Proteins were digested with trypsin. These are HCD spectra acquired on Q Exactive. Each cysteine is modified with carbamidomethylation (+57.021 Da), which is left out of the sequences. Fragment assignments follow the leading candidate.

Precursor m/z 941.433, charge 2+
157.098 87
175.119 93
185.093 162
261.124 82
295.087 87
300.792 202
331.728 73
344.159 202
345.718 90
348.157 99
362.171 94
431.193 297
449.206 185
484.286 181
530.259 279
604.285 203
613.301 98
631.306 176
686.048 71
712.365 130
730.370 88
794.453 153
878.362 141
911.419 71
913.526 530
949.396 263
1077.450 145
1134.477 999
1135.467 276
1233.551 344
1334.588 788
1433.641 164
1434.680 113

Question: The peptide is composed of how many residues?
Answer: Residue count: 17.

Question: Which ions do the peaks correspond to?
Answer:
1134.477 y10
1334.588 y12
1233.551 y11
431.193 b4-H2O
530.259 b5-H2O
949.396 y8
604.285 y5
344.159 internal-PYT-H2O
449.206 b4
631.306 b6-H2O
1433.641 y13
185.093 b2
1077.450 y9
878.362 y7
348.157 b3
362.171 internal-PYT
175.119 y1
730.370 b7-H2O
157.098 a2
261.124 internal-PY

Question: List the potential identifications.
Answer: SPYTVTVGQACNPTACR, 99%

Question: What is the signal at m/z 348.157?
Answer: The peak at m/z 348.157 comes from b3, that is, the first 3 residues (SPY), charge 1+.